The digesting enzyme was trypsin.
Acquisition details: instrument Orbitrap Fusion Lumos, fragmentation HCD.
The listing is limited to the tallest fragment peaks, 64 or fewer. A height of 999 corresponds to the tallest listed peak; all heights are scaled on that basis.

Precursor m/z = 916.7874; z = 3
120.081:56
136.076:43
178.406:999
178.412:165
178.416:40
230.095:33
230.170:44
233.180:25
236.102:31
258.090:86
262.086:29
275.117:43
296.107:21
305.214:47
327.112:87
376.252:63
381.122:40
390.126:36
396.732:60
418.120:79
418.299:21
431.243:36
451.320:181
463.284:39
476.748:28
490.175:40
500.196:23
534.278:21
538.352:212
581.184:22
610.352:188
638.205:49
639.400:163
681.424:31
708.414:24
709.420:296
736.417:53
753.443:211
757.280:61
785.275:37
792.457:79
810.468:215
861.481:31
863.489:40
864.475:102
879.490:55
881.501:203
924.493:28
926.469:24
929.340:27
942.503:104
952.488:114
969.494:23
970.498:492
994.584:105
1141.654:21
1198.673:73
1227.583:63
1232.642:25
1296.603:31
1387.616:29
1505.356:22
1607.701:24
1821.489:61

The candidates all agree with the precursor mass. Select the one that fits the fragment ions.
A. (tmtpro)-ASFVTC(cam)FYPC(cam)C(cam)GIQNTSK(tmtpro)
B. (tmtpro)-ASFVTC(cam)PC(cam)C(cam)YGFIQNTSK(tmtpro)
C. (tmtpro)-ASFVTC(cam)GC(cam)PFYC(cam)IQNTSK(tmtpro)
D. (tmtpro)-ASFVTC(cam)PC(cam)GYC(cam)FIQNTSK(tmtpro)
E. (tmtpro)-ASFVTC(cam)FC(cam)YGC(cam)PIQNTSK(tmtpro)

B. Number of matched b and y ions: 12 for A, 17 for B, 12 for C, 15 for D and 12 for E.

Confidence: near certain
Assignments: 451.320 y1, 538.352 y2, 639.400 y3, 753.443 y4, 881.501 y5, 994.584 y6, 1141.654 y7, 1198.673 y8, 376.252 b1, 463.284 b2, 610.352 b3, 709.420 b4, 810.468 b5, 970.498 b6, 1227.583 b8, 1387.616 b9, 1607.701 b11, 736.417 y4-NH3, 863.489 y5-H2O, 864.475 y5-NH3, 792.457 b5-H2O, 952.488 b6-H2O, 681.424 a4, 942.503 a6, 230.095 C(cam)P-CO internal, 258.090 C(cam)P internal, 262.086 TC(cam) internal, 381.122 C(cam)YG internal, 418.120 C(cam)PC(cam) internal, 581.184 PC(cam)C(cam)Y internal, 638.205 PC(cam)C(cam)YG internal, 785.275 PC(cam)C(cam)YGF internal, 120.081 immonium F, 136.076 immonium Y, 305.214 cleaved tag